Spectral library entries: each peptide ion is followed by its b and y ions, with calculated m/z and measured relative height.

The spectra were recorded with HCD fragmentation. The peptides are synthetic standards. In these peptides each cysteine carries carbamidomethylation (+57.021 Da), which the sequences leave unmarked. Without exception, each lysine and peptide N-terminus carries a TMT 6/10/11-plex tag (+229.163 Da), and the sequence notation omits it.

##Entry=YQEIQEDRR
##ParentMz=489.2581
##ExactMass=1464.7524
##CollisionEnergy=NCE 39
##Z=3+
m/z           abundance (%) annotation
=========================================
166.114       100.0         y2^2+
175.119       56.0          y1
223.627       36.0          y3^2+
288.148       4.0           y4^2+
331.220       18.0          y2
352.178       7.0           y5^2+
393.234       29.0          b1
408.720       45.0          y6^2+
446.247       3.0           y3
473.241       5.0           y7^2+
521.292       63.0          b2
537.270       10.0          y8^2+
575.290       4.0           y4
646.328       14.0          b8^2+
650.335       98.0          b3
703.348       5.0           y5
763.419       14.0          b4
891.477       4.0           b5
1020.520      3.0           b6
1135.547      10.0          b7

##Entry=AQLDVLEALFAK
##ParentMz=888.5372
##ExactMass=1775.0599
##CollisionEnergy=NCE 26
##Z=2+
m/z           abundance (%) annotation
=========================================
301.207       31.0          b1
376.276       50.0          y1
429.266       31.0          b2
447.313       42.0          y2
542.350       30.0          b3
560.352       5.0           y8^2+
594.381       62.0          y3
657.377       100.0         b4
707.465       28.0          y4
756.445       41.0          b5
778.502       50.0          y5
869.529       35.0          b6
907.545       36.0          y6
998.572       44.0          b7
1020.629      36.0          y7
1069.609      36.0          b8
1119.698      72.0          y8
1182.693      45.0          b9
1234.724      32.0          y9
1329.762      27.0          b10
1347.808      23.0          y10
1400.799      29.0          b11
1475.867      22.0          y11

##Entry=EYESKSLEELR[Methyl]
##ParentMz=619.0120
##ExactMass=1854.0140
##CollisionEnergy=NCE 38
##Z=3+
m/z           abundance (%) annotation
=========================================
189.135       53.0          y1
302.219       86.0          y2
359.213       24.0          b1
431.261       13.0          y3
522.276       6.0           b2
548.308       13.0          b5^2+
559.343       4.0           y7^2+
560.304       5.0           y4
591.824       18.0          b6^2+
602.859       18.0          y8^2+
648.366       16.0          b7^2+
651.319       12.0          b3
667.380       6.0           y9^2+
712.887       54.0          b8^2+
738.351       4.0           b4
748.912       20.0          y10^2+
760.420       6.0           y6
777.409       100.0         b9^2+
833.951       16.0          b10^2+

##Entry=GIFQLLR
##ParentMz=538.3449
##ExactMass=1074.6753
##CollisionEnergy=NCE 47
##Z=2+
m/z           abundance (%) annotation
=========================================
175.119       100.0         y1
287.192       34.0          b1
288.203       10.0          y2
400.276       78.0          b2
401.287       20.0          y3
547.344       63.0          b3
675.403       64.0          b4
676.414       34.0          y5
788.487       8.0           b5
789.498       5.0           y6

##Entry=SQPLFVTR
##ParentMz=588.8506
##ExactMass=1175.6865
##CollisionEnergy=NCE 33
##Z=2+
m/z           abundance (%) annotation
=========================================
175.119       100.0         y1
276.167       11.0          y2
317.202       37.0          b1
375.235       7.0           y3
445.261       90.0          b2
522.303       7.0           y4
635.388       6.0           y5
655.398       51.0          b4
732.440       58.0          y6
802.466       64.0          b5
860.499       19.0          y7
901.534       36.0          b6
1002.582      18.0          b7

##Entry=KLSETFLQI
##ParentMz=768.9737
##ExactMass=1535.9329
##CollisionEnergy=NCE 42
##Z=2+
m/z           abundance (%) annotation
=========================================
132.102       4.0           y1
260.160       3.0           y2
458.797       65.0          b4^2+
509.321       100.0         b5^2+
582.855       42.0          b6^2+
587.428       19.0          b1
639.397       9.0           b7^2+
700.512       6.0           b2
703.426       2.0           b8^2+
787.544       5.0           b3
916.587       15.0          b4
1017.634      16.0          b5
1164.703      8.0           b6
1277.787      2.0           b7

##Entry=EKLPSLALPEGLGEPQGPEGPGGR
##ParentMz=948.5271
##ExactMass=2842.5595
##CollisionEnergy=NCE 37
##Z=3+
m/z           abundance (%) annotation
=========================================
175.119       2.0           y1
358.739       4.0           b2^2+
359.213       2.0           b1
386.215       5.0           y4
415.281       12.0          b3^2+
443.236       22.0          y5
463.807       2.0           b4^2+
476.236       6.0           y10^2+
507.323       36.0          b5^2+
563.865       59.0          b6^2+
599.384       100.0         b7^2+
655.926       27.0          b8^2+
669.331       5.0           y7
716.471       7.0           b2
726.353       11.0          y8
767.368       2.0           y16^2+
768.974       2.0           b10^2+
797.484       2.0           b11^2+
829.555       9.0           b3
854.411       2.0           y9
951.464       27.0          y10
1013.640      3.0           b5
1080.507      2.0           y11
1126.724      5.0           b6
1137.528      9.0           y12
1197.761      10.0          b7
1250.612      2.0           y13
1307.634      6.0           y14
1310.845      6.0           b8
1436.676      2.0           y15
1533.729      16.0          y16
1646.813      1.0           y17

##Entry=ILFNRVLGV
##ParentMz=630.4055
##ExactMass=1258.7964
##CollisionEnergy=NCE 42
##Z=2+
m/z           abundance (%) annotation
=========================================
118.086       8.0           y1
175.108       18.0          y2
288.192       7.0           y3
343.254       83.0          b1
437.279       62.0          b5^2+
456.338       100.0         b2
486.813       12.0          b6^2+
543.361       15.0          y5
571.866       7.0           b8^2+
603.407       55.0          b3
657.404       10.0          y6
717.450       22.0          b4
804.473       19.0          y7
873.551       1.0           b5
917.557       41.0          y8

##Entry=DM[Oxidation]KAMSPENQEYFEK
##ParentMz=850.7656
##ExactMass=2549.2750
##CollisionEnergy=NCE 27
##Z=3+
m/z           abundance (%) annotation
=========================================
345.197       28.0          b1
376.276       62.0          y1
425.249       5.0           b3^2+
460.767       14.0          b4^2+
505.318       47.0          y2
526.288       34.0          b5^2+
569.804       74.0          b6^2+
652.387       64.0          y3
682.851       38.0          b8^2+
706.848       42.0          y9^2+
739.873       38.0          b9^2+
750.364       10.0          y10^2+
803.902       54.0          b10^2+
815.450       96.0          y4
868.423       100.0         b11^2+
944.493       39.0          y5
949.955       38.0          b12^2+
1023.489      12.0          b13^2+
1051.568      6.0           b5
1072.551      12.0          y6
1088.011      9.0           b14^2+
1103.550      10.0          y14^2+
1138.600      15.0          b6
1186.594      18.0          y7
1412.690      17.0          y9

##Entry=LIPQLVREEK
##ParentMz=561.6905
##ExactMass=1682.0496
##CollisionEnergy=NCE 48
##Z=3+
m/z           abundance (%) annotation
=========================================
343.254       99.0          b1
376.276       20.0          y1
395.735       1.0           y4^2+
445.269       2.0           y5^2+
456.338       100.0         b2
501.811       2.0           y6^2+
505.318       14.0          y2
525.355       3.0           b7^2+
553.391       2.0           b3
614.367       22.0          y8^2+
634.361       17.0          y3
670.909       5.0           y9^2+
681.450       22.0          b4
790.462       2.0           y4
794.534       5.0           b5
893.602       2.0           b6
1130.673      1.0           y7
1227.726      7.0           y8